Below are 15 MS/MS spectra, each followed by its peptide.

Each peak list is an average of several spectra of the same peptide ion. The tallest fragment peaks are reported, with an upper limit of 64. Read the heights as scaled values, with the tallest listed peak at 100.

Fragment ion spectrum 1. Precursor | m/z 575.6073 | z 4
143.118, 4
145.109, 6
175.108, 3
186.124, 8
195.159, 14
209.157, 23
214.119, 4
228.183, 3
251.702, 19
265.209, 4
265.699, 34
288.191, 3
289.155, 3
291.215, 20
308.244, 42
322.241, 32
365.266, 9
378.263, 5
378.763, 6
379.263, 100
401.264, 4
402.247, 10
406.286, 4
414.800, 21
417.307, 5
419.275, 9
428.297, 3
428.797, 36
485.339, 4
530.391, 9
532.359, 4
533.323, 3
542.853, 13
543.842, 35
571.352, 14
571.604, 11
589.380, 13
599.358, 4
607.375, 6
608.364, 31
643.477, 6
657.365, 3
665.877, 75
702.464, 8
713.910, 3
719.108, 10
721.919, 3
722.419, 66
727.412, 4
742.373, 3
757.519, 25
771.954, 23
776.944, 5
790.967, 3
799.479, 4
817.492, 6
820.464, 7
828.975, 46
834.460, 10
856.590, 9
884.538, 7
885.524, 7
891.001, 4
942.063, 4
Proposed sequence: (itraq4)-K(itraq4)LINVIDELRDIGLQK(itraq4)
Confidence in the match: 0.99
Assignments:
mz,ion
291.215,y1
419.275,y2
532.359,y3
589.380,y4
702.464,y5
817.492,y6
543.842,y8^2
608.364,y9^2
665.877,y10^2
722.419,y11^2
771.954,y12^2
828.975,y13^2
885.524,y14^2
942.063,y15^2
417.307,b1
209.157,b1^2
530.391,b2
265.699,b2^2
643.477,b3
322.241,b3^2
757.519,b4
379.263,b4^2
856.590,b5
428.797,b5^2
485.339,b6^2
542.853,b7^2
607.375,b8^2
799.479,b11^2
533.323,b11^3
884.538,b13^2
401.264,y2-H2O
402.247,y2-NH3
599.358,y9-H2O^2
657.365,y10-NH3^2
713.910,y11-NH3^2
820.464,y13-NH3^2
790.967,b11-NH3^2
571.352,prec-NH3^4
186.124,int(NV-CO)
214.119,int(NV)
145.109,tag ion
571.604,prec-NH3^4 13C

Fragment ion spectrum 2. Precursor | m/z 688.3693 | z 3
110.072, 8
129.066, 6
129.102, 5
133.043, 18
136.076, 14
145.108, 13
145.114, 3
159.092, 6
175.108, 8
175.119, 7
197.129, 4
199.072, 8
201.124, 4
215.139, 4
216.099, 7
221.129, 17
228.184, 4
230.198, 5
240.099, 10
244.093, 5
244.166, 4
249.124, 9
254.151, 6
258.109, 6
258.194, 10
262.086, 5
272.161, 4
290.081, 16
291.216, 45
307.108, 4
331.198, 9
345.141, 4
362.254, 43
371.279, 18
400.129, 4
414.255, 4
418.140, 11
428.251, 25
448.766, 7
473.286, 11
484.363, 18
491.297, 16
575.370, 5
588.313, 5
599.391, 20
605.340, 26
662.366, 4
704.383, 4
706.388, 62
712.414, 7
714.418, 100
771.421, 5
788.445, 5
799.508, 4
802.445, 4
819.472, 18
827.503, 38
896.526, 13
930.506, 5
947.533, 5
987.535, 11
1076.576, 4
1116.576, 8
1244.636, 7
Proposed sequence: (itraq4)-ILIDDIC(cam)EQITNEAK(itraq4)
Confidence in the match: 0.99
Assignments:
mz,ion
291.216,y1
362.254,y2
491.297,y3
605.340,y4
706.388,y5
819.472,y6
947.533,y7
1076.576,y8
258.194,b1
371.279,b2
484.363,b3
599.391,b4
714.418,b5
827.503,b6
987.535,b7
1116.576,b8
1244.636,b9
473.286,y3-H2O
588.313,y4-NH3
802.445,y6-NH3
930.506,y7-NH3
230.198,a1
799.508,a6
197.129,int(IT-H2O)
215.139,int(IT)
216.099,int(TN)
240.099,int(EQ-H2O)
244.093,int(NE)
258.109,int(EQ)
262.086,int(C(cam)E-CO)
290.081,int(C(cam)E)
345.141,int(TNE)
400.129,int(C(cam)EQ-H2O)
418.140,int(C(cam)EQ)
133.043,imm C(cam)
145.108,tag ion

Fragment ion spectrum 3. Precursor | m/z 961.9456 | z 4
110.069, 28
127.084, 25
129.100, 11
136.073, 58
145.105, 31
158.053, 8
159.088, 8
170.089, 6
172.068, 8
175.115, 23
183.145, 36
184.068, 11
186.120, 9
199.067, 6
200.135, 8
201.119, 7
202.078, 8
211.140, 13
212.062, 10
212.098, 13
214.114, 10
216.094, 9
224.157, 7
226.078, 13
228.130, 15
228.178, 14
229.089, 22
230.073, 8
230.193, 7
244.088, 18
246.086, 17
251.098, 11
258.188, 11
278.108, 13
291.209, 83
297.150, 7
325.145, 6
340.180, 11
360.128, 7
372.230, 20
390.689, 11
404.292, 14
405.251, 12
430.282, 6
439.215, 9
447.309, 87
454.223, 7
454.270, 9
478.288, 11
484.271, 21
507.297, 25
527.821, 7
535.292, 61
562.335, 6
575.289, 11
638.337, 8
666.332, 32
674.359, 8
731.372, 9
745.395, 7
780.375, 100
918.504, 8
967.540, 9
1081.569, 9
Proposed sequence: (itraq4)-INYMNPIENVDYNNMNMSSNNFYNELDK(itraq4)R
Confidence in the match: 0.90
Assignments:
mz,ion
175.115,y1
447.309,y2
224.157,y2^2
562.335,y3
918.504,y6
1081.569,y7
258.188,b1
372.230,b2
535.292,b3
666.332,b4
780.375,b5
430.282,y2-NH3
230.193,a1
507.297,a3
638.337,a4
183.145,int(PI-CO)
184.068,int(SN-H2O)
186.120,int(NV-CO)
202.078,int(SN)
211.140,int(PI)
212.098,int(NP)
214.114,int(NV)
216.094,int(EN-CO)
226.078,int(EN-H2O)
229.089,int(NN)
244.088,int(EN)
246.086,int(MN)
278.108,int(NY)
340.180,int(PIE)
360.128,int(NNM)
454.223,int(NPIE)
136.073,imm Y
145.105,tag ion

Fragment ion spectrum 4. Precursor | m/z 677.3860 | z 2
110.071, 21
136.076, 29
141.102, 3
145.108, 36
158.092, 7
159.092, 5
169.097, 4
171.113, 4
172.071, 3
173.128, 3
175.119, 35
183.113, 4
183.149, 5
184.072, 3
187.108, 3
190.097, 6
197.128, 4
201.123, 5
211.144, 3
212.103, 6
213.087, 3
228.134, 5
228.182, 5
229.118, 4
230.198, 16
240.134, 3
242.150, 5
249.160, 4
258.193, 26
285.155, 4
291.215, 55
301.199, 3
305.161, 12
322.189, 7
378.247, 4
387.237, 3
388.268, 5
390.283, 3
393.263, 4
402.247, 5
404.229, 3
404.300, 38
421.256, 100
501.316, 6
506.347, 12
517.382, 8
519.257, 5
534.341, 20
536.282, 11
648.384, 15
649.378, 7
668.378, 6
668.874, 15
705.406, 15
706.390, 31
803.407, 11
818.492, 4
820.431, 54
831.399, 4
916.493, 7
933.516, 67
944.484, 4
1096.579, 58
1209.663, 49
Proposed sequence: (itraq4)-LYLNGIDVFR
Confidence in the match: 0.99
Assignments:
mz,ion
175.119,y1
322.189,y2
536.282,y4
706.390,y6
820.431,y7
1096.579,y9
258.193,b1
421.256,b2
534.341,b3
648.384,b4
705.406,b5
818.492,b6
933.516,b7
158.092,y1-NH3
305.161,y2-NH3
404.229,y3-NH3
519.257,y4-NH3
803.407,y7-NH3
916.493,b7-NH3
230.198,a1
393.263,a2
506.347,a3
668.378,prec-H2O^2
668.874,prec-NH3^2
171.113,int(GI)
172.071,int(NG)
201.123,int(ID-CO)
228.134,int(LN)
229.118,int(ID)
285.155,int(LNG)
136.076,imm Y
145.108,tag ion
649.378,b4 13C

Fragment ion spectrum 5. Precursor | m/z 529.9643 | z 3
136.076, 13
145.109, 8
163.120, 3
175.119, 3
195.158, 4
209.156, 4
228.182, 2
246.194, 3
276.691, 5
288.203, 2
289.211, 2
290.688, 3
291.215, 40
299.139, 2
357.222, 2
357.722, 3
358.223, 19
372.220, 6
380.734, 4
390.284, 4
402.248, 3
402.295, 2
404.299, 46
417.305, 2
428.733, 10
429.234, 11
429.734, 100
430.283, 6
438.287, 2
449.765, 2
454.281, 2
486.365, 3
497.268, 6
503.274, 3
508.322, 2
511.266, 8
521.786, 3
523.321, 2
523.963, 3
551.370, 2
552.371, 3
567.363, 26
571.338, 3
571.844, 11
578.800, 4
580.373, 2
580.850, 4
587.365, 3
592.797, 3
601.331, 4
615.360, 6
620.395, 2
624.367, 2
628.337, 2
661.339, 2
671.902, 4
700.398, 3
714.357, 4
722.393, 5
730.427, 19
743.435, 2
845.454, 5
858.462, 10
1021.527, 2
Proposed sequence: (itraq4)-K(itraq4)YYDYYLK(itraq4)
Confidence in the match: 0.99
Assignments:
mz,ion
291.215,y1
404.299,y2
567.363,y3
730.427,y4
845.454,y5
417.305,b1
209.156,b1^2
580.373,b2
290.688,b2^2
743.435,b3
372.220,b3^2
858.462,b4
429.734,b4^2
1021.527,b5
511.266,b5^2
592.797,b6^2
552.371,a2
523.963,prec-H2O^3
136.076,imm Y
145.109,tag ion

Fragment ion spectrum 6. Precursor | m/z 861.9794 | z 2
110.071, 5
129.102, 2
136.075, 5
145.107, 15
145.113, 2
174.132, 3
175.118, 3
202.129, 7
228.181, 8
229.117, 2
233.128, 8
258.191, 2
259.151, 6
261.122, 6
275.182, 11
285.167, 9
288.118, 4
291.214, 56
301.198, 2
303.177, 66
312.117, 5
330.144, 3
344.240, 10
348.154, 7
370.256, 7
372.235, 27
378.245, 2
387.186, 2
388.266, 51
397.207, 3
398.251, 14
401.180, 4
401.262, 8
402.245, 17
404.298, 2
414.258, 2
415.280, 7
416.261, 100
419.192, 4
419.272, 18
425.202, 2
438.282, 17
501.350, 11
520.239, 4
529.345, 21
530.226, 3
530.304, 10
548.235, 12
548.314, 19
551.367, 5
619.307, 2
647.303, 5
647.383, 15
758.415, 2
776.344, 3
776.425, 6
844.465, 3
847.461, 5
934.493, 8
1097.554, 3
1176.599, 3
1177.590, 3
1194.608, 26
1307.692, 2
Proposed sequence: (itraq4)-GTIIPYSAEVEQK(itraq4)
Confidence in the match: 0.99
Assignments:
mz,ion
291.214,y1
419.272,y2
548.314,y3
647.383,y4
776.425,y5
847.461,y6
934.493,y7
1097.554,y8
1194.608,y9
1307.692,y10
202.129,b1
303.177,b2
416.261,b3
529.345,b4
401.262,y2-H2O
402.245,y2-NH3
530.304,y3-H2O
758.415,y5-H2O
1176.599,y9-H2O
1177.590,y9-NH3
285.167,b2-H2O
398.251,b3-H2O
275.182,a2
388.266,a3
501.350,a4
229.117,int(EV)
233.128,int(PY-CO)
261.122,int(PY)
288.118,int(SAE)
330.144,int(PYS-H2O)
348.154,int(PYS)
387.186,int(SAEV)
419.192,int(PYSA)
548.235,int(PYSAE)
647.303,int(PYSAEV)
136.075,imm Y
145.107,tag ion

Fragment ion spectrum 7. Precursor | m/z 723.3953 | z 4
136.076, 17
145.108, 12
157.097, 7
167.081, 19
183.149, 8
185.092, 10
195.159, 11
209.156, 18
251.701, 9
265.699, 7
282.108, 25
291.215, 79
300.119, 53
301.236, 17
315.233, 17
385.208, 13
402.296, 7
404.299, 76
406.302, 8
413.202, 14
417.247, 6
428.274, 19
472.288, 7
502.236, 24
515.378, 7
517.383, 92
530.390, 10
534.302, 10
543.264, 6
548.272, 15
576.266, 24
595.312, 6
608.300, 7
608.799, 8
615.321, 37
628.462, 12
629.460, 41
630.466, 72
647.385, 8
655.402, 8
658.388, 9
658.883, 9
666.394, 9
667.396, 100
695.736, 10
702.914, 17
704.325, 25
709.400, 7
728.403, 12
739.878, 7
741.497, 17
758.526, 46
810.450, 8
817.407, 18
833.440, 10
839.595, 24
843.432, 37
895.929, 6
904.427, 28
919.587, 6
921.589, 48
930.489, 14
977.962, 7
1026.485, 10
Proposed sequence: (itraq4)-K(itraq4)IVPLPFPSLFYDHDSSLELER
Confidence in the match: 0.90
Assignments:
mz,ion
417.247,y3
833.440,y7
543.264,y9^2
904.427,y15^2
977.962,y16^2
1026.485,y17^2
209.156,b1^2
530.390,b2
265.699,b2^2
629.460,b3
315.233,b3^2
839.595,b5
136.076,imm Y
145.108,tag ion

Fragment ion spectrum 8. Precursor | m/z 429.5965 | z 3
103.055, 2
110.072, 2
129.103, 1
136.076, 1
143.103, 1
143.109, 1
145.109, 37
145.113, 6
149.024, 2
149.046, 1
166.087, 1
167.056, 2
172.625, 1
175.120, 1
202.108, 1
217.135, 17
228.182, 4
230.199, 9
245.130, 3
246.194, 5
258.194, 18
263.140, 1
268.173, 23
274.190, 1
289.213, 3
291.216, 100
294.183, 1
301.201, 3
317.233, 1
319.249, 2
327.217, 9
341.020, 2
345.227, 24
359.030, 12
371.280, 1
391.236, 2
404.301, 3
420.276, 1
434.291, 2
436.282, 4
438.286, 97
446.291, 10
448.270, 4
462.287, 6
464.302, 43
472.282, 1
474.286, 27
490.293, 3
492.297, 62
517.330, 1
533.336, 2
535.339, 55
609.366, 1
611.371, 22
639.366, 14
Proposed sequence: (itraq4)-ISFFLPFK(itraq4)
Confidence in the match: 0.99
Assignments:
mz,ion
291.216,y1
438.286,y2
535.339,y3
268.173,y3^2
258.194,b1
345.227,b2
492.297,b3
639.366,b4
274.190,y1-NH3
420.276,y2-H2O
517.330,y3-H2O
327.217,b2-H2O
474.286,b3-H2O
230.199,a1
317.233,a2
464.302,a3
611.371,a4
217.135,int(PF-CO)
245.130,int(PF)
145.109,tag ion

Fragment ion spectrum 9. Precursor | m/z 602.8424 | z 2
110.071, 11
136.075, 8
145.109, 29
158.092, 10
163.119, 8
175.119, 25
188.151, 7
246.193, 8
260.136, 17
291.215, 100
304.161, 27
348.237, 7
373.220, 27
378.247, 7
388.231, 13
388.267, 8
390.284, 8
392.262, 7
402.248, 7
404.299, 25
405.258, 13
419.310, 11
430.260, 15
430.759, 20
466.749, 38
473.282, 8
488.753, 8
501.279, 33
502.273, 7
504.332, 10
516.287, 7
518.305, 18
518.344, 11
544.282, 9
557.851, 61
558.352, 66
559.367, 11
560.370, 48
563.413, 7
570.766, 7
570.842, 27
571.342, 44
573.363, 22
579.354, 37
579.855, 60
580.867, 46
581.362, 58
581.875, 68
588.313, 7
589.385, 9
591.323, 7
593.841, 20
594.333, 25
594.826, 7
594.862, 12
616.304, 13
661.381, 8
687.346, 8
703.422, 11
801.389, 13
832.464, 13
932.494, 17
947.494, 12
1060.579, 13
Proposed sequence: (itraq4)-LDENANIK(itraq4)
Confidence in the match: 0.99
Assignments:
mz,ion
291.215,y1
404.299,y2
518.344,y3
589.385,y4
703.422,y5
832.464,y6
947.494,y7
373.220,b2
616.304,b4
687.346,b5
801.389,b6
588.313,a4
593.841,prec-H2O^2
594.333,prec-NH3^2
145.109,tag ion
594.826,prec-NH3^2 13C

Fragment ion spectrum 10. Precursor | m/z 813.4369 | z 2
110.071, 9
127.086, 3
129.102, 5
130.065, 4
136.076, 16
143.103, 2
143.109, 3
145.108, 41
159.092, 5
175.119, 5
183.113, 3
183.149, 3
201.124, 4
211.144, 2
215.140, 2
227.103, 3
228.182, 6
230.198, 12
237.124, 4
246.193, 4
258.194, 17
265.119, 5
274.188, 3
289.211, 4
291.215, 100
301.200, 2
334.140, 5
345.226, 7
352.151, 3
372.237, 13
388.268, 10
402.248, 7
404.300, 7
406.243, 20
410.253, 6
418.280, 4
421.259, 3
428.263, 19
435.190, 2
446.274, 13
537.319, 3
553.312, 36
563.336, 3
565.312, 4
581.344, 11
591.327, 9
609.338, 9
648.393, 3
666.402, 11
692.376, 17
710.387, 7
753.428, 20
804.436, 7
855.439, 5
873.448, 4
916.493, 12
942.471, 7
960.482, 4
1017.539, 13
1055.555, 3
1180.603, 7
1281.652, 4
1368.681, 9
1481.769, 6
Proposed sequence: (itraq4)-LSTYTYSIFDK(itraq4)
Confidence in the match: 0.99
Assignments:
mz,ion
291.215,y1
406.243,y2
553.312,y3
666.402,y4
753.428,y5
916.493,y6
1017.539,y7
1180.603,y8
1281.652,y9
1368.681,y10
258.194,b1
345.226,b2
446.274,b3
609.338,b4
710.387,b5
873.448,b6
960.482,b7
274.188,y1-NH3
648.393,y4-H2O
428.263,b3-H2O
591.327,b4-H2O
692.376,b5-H2O
855.439,b6-H2O
942.471,b7-H2O
1055.555,b8-H2O
230.198,a1
418.280,a3
581.344,a4
804.436,prec-H2O^2
183.113,int(SI-H2O)
201.124,int(SI)
237.124,int(TY-CO)
265.119,int(TY)
334.140,int(STY-H2O)
352.151,int(STY)
136.076,imm Y
145.108,tag ion

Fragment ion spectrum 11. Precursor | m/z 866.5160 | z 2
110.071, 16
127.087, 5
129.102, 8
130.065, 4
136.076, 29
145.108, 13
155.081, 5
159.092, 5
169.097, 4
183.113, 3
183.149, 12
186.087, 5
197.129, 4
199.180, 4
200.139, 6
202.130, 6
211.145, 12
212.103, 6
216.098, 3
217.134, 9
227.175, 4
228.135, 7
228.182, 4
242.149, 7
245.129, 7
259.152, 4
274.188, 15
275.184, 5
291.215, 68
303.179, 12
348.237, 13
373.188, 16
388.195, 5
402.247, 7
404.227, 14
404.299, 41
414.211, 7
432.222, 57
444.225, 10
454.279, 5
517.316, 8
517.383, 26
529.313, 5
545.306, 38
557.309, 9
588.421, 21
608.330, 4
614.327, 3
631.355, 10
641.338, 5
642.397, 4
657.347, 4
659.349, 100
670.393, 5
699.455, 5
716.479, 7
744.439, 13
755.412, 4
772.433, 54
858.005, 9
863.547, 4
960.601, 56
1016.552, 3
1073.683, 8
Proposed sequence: (itraq4)-GTELNLPFQALLK(itraq4)
Confidence in the match: 0.99
Assignments:
mz,ion
291.215,y1
404.299,y2
517.383,y3
588.421,y4
716.479,y5
863.547,y6
960.601,y7
1073.683,y8
202.130,b1
303.179,b2
432.222,b3
545.306,b4
659.349,b5
772.433,b6
1016.552,b8
274.188,y1-NH3
699.455,y5-NH3
642.397,y10-NH3^2
414.211,b3-H2O
641.338,b5-H2O
755.412,b6-NH3
275.184,a2
404.227,a3
517.316,a4
631.355,a5
744.439,a6
858.005,prec-NH3^2
183.149,int(LP-CO)
199.180,int(LL-CO)
200.139,int(LN-CO)
211.145,int(LP)
217.134,int(PF-CO)
227.175,int(LL)
228.135,int(LN)
245.129,int(PF)
373.188,int(PFQ)
444.225,int(PFQA)
557.309,int(PFQAL)
670.393,int(PFQALL)
145.108,tag ion

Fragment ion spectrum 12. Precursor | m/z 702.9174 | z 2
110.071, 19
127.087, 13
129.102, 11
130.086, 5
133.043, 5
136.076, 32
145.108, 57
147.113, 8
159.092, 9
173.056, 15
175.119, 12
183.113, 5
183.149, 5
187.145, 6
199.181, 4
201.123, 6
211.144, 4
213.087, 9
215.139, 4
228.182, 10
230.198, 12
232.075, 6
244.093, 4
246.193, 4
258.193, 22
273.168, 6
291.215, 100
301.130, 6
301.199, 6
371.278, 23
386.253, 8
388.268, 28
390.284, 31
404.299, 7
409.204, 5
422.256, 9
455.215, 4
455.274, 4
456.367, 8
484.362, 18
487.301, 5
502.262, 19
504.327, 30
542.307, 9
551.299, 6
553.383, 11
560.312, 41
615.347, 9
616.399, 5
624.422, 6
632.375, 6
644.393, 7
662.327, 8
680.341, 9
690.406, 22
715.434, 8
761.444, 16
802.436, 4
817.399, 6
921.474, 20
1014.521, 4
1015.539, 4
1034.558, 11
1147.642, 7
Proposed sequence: (itraq4)-ILLC(cam)AWNVK(itraq4)
Confidence in the match: 0.99
Assignments:
mz,ion
291.215,y1
390.284,y2
504.327,y3
690.406,y4
761.444,y5
921.474,y6
1034.558,y7
1147.642,y8
258.193,b1
371.278,b2
484.362,b3
644.393,b4
715.434,b5
487.301,y3-NH3
230.198,a1
456.367,a3
616.399,a4
232.075,int(C(cam)A)
301.130,int(WN)
133.043,imm C(cam)
159.092,imm W
145.108,tag ion

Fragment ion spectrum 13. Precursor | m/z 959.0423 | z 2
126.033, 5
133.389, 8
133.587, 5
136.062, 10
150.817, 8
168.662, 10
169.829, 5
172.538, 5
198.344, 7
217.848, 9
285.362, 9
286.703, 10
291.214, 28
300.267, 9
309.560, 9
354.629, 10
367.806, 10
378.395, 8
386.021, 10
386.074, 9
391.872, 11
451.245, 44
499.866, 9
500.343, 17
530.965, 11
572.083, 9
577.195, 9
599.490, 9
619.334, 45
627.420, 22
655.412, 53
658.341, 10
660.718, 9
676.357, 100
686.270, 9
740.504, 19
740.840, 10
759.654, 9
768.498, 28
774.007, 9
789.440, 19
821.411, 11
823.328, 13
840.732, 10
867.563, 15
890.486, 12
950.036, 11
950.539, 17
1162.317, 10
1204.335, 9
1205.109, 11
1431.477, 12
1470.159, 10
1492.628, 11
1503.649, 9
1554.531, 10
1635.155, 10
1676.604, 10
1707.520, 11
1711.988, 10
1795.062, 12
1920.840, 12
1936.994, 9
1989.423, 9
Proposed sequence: (itraq4)-K(itraq4)THIVC(cam)TLGPAC(cam)K(itraq4)
Confidence in the match: 0.98
Assignments:
mz,ion
291.214,y1
451.245,y2
619.334,y4
676.357,y5
789.440,y6
890.486,y7
655.412,b3
768.498,b4
867.563,b5
500.343,b2-H2O
627.420,a3
740.504,a4
950.036,prec-H2O^2
950.539,prec-H2O^2 13C

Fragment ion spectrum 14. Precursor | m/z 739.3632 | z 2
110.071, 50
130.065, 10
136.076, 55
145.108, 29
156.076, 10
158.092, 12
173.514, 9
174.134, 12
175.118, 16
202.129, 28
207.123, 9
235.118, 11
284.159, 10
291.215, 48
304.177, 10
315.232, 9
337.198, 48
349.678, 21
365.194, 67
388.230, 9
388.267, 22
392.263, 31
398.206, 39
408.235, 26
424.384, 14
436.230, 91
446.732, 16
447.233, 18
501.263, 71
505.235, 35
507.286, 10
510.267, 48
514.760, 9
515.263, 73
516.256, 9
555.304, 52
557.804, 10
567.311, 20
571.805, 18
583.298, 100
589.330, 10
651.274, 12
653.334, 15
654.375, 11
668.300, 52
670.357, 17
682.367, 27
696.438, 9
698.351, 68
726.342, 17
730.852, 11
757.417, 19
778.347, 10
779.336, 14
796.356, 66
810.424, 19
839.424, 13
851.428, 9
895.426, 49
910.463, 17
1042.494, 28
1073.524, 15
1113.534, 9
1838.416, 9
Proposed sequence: (itraq4)-GYAFVQYSNER
Confidence in the match: 0.99
Assignments:
mz,ion
175.118,y1
505.235,y4
668.300,y5
796.356,y6
895.426,y7
1042.494,y8
1113.534,y9
202.129,b1
365.194,b2
436.230,b3
583.298,b4
682.367,b5
810.424,b6
158.092,y1-NH3
651.274,y5-NH3
778.347,y6-H2O
779.336,y6-NH3
174.134,a1
337.198,a2
408.235,a3
555.304,a4
654.375,a5
730.852,prec-NH3^2
136.076,imm Y
145.108,tag ion

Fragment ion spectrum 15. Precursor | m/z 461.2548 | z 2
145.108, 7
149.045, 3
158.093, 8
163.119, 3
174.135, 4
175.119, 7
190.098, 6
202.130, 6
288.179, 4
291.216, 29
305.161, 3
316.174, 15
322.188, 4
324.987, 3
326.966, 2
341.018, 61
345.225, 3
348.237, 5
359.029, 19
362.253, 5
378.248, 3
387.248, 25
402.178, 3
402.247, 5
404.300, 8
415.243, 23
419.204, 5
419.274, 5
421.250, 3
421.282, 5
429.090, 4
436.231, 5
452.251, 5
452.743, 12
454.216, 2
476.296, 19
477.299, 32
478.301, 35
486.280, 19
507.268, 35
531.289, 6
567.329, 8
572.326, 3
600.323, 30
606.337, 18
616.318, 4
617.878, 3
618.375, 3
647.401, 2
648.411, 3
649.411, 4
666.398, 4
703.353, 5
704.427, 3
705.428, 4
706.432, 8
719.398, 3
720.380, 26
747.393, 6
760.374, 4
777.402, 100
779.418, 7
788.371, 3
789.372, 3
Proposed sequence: (itraq4)-GNVANFR
Confidence in the match: 0.99
Assignments:
mz,ion
175.119,y1
322.188,y2
436.231,y3
507.268,y4
606.337,y5
720.380,y6
202.130,b1
316.174,b2
415.243,b3
486.280,b4
600.323,b5
747.393,b6
158.093,y1-NH3
305.161,y2-NH3
419.204,y3-NH3
703.353,y6-NH3
174.135,a1
288.179,a2
387.248,a3
572.326,a5
719.398,a6
452.251,prec-H2O^2
452.743,prec-NH3^2
145.108,tag ion

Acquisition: The sample derives from Plasmodium falciparum. Fragmentation technique: HCD.